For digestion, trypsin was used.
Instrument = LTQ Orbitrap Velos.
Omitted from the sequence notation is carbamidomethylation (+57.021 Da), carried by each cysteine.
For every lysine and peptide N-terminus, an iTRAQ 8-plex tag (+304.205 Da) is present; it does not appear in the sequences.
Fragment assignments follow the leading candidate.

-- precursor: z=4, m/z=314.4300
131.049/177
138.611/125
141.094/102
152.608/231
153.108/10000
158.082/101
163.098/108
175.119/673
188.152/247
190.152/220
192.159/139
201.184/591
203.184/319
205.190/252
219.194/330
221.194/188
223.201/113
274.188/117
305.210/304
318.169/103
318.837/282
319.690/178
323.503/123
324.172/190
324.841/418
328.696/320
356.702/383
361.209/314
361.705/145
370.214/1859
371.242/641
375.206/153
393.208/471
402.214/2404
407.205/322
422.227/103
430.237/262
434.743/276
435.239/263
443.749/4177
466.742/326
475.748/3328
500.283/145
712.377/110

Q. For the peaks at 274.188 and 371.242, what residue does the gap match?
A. They sit 97.054 apart, and that matches proline (P) (residue mass 97.053).

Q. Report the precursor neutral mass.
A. 1253.691 Da, calculated as (m/z − 1.00728) × 4.

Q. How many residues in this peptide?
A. 7 residues in total.

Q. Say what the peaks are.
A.
y1	175.119
y2	274.188
y3	371.242
y4	500.283
y5++	328.696
y6++	402.214
y5-H2O++	319.690
y6-CH4SO++	370.214
y6-H2O++	393.208

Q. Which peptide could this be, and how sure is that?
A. FM[+15.9949]REPVR 0.99

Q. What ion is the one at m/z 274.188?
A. You are looking at y2 at m/z 274.188, which corresponds to the last 2 residues (VR), charge 1+.

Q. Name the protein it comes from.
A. RNA helicase (PTTT1_LOCUS44432, A0A8J9X627), residues 146 to 152.

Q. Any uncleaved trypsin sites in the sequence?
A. Missed after R3; count 1.